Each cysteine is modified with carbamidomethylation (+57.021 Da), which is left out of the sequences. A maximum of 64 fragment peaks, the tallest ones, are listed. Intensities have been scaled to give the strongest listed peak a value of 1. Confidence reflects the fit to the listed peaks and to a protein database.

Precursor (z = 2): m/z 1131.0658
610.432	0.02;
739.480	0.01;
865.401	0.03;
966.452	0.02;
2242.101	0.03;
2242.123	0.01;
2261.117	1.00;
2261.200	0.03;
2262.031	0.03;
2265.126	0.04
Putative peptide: IALIKAEDMYFTPEQYGGSK (0.60)
Precursor neutral mass: 2260.117 Da
Peaks accounted for: 865.401 -> y8+ | 966.452 -> y9+ | 610.432 -> b6+ | 739.480 -> b7+ | 2261.117 -> parent+

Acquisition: The sample material stems from Chryseobacterium nematophagum. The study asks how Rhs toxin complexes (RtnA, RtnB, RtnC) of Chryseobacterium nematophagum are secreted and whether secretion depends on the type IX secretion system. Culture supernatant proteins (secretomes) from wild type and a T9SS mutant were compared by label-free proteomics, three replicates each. Enzyme: trypsin. MS/MS acquired on timsTOF HT.